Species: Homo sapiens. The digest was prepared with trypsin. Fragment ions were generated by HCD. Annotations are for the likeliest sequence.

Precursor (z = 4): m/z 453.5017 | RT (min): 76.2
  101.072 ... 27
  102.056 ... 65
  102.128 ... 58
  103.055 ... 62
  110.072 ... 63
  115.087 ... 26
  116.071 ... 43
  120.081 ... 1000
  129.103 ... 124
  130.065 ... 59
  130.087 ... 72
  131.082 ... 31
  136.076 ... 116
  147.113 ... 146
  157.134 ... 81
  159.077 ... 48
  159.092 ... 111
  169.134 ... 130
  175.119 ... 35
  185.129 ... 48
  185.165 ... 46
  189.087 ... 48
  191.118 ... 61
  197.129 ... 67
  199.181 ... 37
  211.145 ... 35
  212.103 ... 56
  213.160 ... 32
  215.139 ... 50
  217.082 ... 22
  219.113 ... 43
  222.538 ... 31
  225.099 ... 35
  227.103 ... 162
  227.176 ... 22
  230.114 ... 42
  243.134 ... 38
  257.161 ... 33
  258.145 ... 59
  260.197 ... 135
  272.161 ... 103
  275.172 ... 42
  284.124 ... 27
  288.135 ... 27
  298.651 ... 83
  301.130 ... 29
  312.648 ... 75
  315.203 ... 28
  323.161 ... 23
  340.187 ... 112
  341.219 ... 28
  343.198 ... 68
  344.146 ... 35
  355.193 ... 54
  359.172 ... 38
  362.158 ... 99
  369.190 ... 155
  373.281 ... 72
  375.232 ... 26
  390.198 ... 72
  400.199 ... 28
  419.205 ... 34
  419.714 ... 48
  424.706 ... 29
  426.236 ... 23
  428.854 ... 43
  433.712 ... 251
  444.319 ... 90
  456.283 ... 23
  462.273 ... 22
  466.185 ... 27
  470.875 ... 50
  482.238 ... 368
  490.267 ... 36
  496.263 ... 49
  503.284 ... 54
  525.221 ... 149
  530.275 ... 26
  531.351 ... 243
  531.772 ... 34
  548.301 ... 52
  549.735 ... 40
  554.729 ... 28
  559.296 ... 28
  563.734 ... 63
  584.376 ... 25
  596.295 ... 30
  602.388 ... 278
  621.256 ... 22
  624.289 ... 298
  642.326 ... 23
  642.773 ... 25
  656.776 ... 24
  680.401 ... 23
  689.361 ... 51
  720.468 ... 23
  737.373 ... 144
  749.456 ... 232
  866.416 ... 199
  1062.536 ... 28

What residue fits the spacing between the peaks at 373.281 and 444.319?
The gap is 71.038, which matches alanine (A), residue mass 71.037.

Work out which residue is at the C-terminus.
Lysine, written K.

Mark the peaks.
[(147.11, "y1"), (260.20, "y2"), (373.28, "y3"), (444.32, "y4"), (531.35, "y5"), (602.39, "y6"), (749.46, "y7"), (375.23, "y7(2+)"), (225.10, "b2"), (362.16, "b3"), (525.22, "b4"), (624.29, "b5"), (312.65, "b5(2+)"), (737.37, "b6"), (369.19, "b6(2+)"), (866.42, "b7"), (433.71, "b7(2+)"), (482.24, "b8(2+)"), (1062.54, "b9"), (531.77, "b9(2+)"), (129.10, "y1-H2O"), (130.09, "y1-NH3"), (584.38, "y6-H2O"), (344.15, "b3-H2O"), (424.71, "b7-H2O(2+)"), (596.30, "a5"), (131.08, "internal AS-CO"), (157.13, "internal AL-CO"), (159.08, "internal AS"), (169.13, "internal PV-CO"), (185.13, "internal AL"), (185.17, "internal VL-CO"), (191.12, "internal FA-CO"), (197.13, "internal PV"), (199.18, "internal LL-CO"), (212.10, "internal ASA-H2O"), (213.16, "internal VL"), (215.14, "internal LE-CO"), (219.11, "internal FA"), (227.10, "internal EP"), (227.18, "internal LL"), (230.11, "internal ASA"), (243.13, "internal LE"), (272.16, "internal SAL"), (301.13, "internal HY"), (340.19, "internal LEP"), (343.20, "internal ASAL"), (400.20, "internal HYV"), (102.06, "immonium E"), (110.07, "immonium H"), (120.08, "immonium F"), (136.08, "immonium Y")]

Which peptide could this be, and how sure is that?
SHHYVLEPVFASALLK
Confidence: 99%

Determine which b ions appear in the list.
b2, b3, b4, b5, b6, b7, b8 and b9.

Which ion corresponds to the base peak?
The ion observed at m/z 120.081 is immonium F. It represents the immonium ion of phenylalanine.

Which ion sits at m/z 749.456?
The signal at m/z 749.456 is annotated y7: the last 7 residues (FASALLK), charge 1+.